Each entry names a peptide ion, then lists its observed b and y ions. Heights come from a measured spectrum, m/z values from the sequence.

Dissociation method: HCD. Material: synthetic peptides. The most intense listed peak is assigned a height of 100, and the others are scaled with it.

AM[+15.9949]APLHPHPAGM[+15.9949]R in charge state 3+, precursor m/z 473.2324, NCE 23
175.119 / 1 (y1)
219.080 / 24 (b2)
274.136 / 6 (y5(2+))
290.117 / 11 (b3)
342.666 / 1 (y6(2+))
379.176 / 1 (y3)
391.192 / 11 (y7(2+))
436.216 / 4 (b8(2+))
450.213 / 4 (y4)
459.722 / 6 (y8(2+))
500.254 / 1 (b5)
516.264 / 2 (y9(2+))
547.266 / 9 (y5)
564.790 / 53 (y10(2+))
600.309 / 100 (y11(2+))
622.289 / 1 (b12(2+))
637.313 / 4 (b6)
673.826 / 3 (y12(2+))
684.325 / 1 (y6)
781.377 / 8 (y7)
871.424 / 3 (b8)

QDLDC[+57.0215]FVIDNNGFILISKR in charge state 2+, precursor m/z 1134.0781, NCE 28
175.119 / 41 (y1)
303.214 / 7 (y2)
357.177 / 7 (b3)
390.246 / 92 (y3)
472.204 / 28 (b4)
503.330 / 28 (y4)
616.414 / 38 (y5)
632.234 / 10 (b5)
779.303 / 15 (b6)
878.371 / 40 (b7)
898.480 / 33 (y15(2+))
933.588 / 13 (y8)
955.993 / 10 (y16(2+))
991.455 / 14 (b8)
1012.535 / 42 (y17(2+))
1106.482 / 25 (b9)
1161.674 / 79 (y10)
1276.701 / 100 (y11)
1389.785 / 58 (y12)
1488.853 / 14 (y13)

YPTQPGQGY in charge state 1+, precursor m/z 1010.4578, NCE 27
182.081 / 1 (y1)
239.103 / 1 (y2)
261.123 / 3 (b2)
362.171 / 3 (b3)
367.161 / 3 (y3)
424.183 / 2 (y4)
490.230 / 21 (b4)
521.235 / 100 (y5)
587.282 / 1 (b5)
644.304 / 3 (b6)
649.294 / 6 (y6)
750.342 / 1 (y7)
772.362 / 9 (b7)
829.384 / 4 (b8)
847.394 / 7 (y8)

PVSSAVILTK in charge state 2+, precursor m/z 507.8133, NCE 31
147.113 / 24 (y1)
197.128 / 51 (b2)
248.160 / 15 (y2)
284.160 / 10 (b3)
361.245 / 17 (y3)
442.230 / 6 (b5)
474.329 / 11 (y4)
541.298 / 9 (b6)
573.397 / 5 (y5)
644.434 / 5 (y6)
654.382 / 8 (b7)
731.466 / 18 (y7)
818.498 / 100 (y8)
917.567 / 25 (y9)